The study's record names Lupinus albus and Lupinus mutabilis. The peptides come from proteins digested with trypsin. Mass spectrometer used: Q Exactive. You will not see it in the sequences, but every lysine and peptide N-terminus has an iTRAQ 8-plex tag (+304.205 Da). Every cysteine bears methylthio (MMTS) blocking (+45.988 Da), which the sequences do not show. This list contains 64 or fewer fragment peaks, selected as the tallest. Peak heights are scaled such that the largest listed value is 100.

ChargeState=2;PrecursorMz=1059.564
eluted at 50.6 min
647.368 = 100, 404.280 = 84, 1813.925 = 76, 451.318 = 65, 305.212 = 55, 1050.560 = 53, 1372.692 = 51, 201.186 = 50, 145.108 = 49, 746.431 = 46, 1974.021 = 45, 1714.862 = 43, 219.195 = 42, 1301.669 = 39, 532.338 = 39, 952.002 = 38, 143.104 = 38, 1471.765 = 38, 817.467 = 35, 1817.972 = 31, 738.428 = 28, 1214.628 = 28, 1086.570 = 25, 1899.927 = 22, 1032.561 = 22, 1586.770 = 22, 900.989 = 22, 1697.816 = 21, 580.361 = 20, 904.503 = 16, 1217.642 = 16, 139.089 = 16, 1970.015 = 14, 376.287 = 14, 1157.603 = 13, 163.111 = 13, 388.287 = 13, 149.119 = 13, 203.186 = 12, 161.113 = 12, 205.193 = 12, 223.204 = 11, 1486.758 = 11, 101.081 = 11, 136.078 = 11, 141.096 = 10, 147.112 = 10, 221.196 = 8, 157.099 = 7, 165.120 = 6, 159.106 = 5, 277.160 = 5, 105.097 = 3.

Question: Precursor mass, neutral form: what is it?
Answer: By the relation M = (m/z − 1.00728) × 2, M is 2117.113 Da.

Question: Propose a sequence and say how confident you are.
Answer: {"VQDVASGAGQYSAEK": 0.99}

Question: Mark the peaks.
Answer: imm Y 136.078, intact tag 305.212, a1 376.287, b1 404.280, y1 451.318, b2 532.338, y2 580.361, b3 647.368, y4 738.428, b4 746.431, b5 817.467, b6 904.503, b8 1032.561, p-H2O 2+ 1050.560, y7 1086.570, y8 1157.603, y9 1214.628, b10 1217.642, y10 1301.669, y11 1372.692, y12 1471.765, y13 1586.770, y14-NH3 1697.816, y14 1714.862

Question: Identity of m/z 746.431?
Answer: m/z 746.431 is assigned as b4, that is, the first 4 residues (VQDV), charge 1+.

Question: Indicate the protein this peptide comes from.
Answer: Uncharacterized protein (LLUT_LOCUS31297, A0AAV1Y8P5, Lupinus luteus), residues 327 to 341.

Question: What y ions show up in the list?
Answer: y1, y2, y4, y7, y8, y9, y10, y11, y12, y13 and y14.